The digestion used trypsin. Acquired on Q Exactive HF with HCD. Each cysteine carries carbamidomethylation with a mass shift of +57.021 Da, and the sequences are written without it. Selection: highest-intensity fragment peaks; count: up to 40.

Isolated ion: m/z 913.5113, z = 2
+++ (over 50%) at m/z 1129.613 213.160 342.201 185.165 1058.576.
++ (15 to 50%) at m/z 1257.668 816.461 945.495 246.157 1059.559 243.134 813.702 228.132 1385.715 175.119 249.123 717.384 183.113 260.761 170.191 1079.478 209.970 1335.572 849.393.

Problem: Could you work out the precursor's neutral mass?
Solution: Take the m/z, subtract 1.00728, multiply what remains by 2, and you get 1825.008 Da.

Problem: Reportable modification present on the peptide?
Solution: Nope.

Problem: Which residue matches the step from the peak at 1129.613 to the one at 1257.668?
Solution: Difference 128.055, in line with glutamine (Q) (residue mass 128.059).

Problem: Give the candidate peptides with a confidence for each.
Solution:
#1 VLEVQQALEVIQTEAR | 99%

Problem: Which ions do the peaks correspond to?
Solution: y1 (175.119), y2 (246.157), y6 (717.384), y7 (816.461), y8 (945.495), y9 (1058.576), y10 (1129.613), y11 (1257.668), y12 (1385.715), b2 (213.160), b3 (342.201), a2 (185.165), int VQ (228.132), int LE (243.134)

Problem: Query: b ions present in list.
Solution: b2 and b3.

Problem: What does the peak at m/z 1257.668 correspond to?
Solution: The ion at m/z 1257.668 is y11, corresponding to the last 11 residues (QALEVIQTEAR), charge 1+.

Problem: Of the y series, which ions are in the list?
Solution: y1, y2, y6, y7, y8, y9, y10, y11 and y12.

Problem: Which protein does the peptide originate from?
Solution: MICOS complex subunit MIC60 (SMACR_01581, A0A8S9A589), residues 662 to 677.